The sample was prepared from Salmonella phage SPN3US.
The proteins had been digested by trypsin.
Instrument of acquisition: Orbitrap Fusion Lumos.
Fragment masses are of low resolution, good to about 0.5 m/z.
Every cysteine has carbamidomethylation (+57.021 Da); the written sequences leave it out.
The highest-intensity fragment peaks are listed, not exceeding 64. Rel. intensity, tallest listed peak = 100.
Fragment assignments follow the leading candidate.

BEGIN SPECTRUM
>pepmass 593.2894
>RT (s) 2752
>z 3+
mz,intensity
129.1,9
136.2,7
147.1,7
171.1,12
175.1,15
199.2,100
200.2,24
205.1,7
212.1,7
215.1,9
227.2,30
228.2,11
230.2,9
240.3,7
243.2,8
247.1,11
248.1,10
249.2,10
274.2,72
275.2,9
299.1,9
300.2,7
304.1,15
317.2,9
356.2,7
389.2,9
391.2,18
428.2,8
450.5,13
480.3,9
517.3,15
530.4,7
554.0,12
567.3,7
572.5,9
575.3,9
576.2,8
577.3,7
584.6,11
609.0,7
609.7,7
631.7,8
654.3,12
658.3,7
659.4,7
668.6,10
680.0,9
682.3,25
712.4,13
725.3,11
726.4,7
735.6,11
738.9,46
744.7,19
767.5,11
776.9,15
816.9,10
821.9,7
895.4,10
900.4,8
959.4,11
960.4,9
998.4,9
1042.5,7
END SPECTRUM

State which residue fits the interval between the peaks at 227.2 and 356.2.
The distance between the peaks is 129.0, which fits the residue mass of glutamate (E), 129.0.

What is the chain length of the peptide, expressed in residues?
Residues: 15.

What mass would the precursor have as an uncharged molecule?
1776.846 Da [(m/z − 1.00728) × 3].

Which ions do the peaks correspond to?
y1 +R (175.1) | y2 +V (274.2) | y3 +D (389.2) | y4 +Q (517.3) | y5 +H (654.3) | y6 +A (725.3) | y8 +SM[Oxidation] (959.4) | y8++ (480.3) | y11++ +TQF (668.6) | b2 +LI (227.2) | b3 +E (356.2) | y11-H2O++ (659.4) | a2 (199.2) | y9++ or b10-H2O++ (554.0) | y6 isotope (726.4)

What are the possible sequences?
LIESTQFSM[Oxidation]AHQDVR
Confidence: 99%
Other contenders: none in contention

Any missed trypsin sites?
No, none.

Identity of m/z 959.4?
The signal at m/z 959.4 corresponds to y8, namely the last 8 residues (SMAHQDVR), charge 1+.

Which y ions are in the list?
y1, y2, y3, y4, y5, y6, y8 and y11.